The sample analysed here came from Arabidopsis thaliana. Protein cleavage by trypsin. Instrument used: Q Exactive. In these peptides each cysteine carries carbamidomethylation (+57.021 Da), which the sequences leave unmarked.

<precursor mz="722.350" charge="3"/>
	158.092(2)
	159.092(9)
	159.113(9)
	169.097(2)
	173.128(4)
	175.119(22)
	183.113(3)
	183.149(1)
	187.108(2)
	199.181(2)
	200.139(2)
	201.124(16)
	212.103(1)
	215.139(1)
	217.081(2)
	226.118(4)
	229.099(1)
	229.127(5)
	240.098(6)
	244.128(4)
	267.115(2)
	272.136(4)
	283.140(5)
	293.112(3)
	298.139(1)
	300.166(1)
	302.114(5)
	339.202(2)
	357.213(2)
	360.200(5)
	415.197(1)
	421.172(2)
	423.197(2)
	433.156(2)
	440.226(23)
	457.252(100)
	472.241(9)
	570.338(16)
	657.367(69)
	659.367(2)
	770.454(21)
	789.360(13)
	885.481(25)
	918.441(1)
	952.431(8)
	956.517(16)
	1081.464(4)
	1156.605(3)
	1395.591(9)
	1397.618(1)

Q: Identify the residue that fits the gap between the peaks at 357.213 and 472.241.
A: The spacing comes out at 115.028. That corresponds to aspartate (D), residue mass 115.027.

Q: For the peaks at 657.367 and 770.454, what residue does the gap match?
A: The difference is 113.087, which corresponds to leucine or isoleucine (L/I), residue mass 113.084.

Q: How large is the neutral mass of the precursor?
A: With 1.00728 as the proton mass, (m/z − 1.00728) × 3 = 2164.028 Da.

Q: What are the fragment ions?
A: y1 +R (175.119) | y3 +AN (360.200) | y4 +P (457.252) | y4++ (229.127) | y5 +I (570.338) | y6 +S (657.367) | y7 +I (770.454) | y8 +D (885.481) | y9 +A (956.517) | b2 +DK (244.128) | b3 +I (357.213) | b4 +D (472.241) | b6 +WM (789.360) | b7 +Y (952.431) | b8 +E (1081.464) | b11 +QAD (1395.591) | y1-NH3 (158.092) | y2-NH3 (272.136) | y4-NH3 (440.226) | b2-H2O (226.118) | b3-H2O (339.202) | internal PA (169.097) | internal IS-CO (173.128) | internal IS-H2O (183.113) | internal IS (201.124) | internal PAN (283.140) | internal YE (293.112) | internal DW (302.114) | internal IDW (415.197) | internal YEQ (421.172) | internal DWM (433.156) | imm(W) (159.092)

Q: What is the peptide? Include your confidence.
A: DKIDWMYEQADISIPANR
Confidence: 99%

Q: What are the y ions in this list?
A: y1, y3, y4, y5, y6, y7, y8 and y9.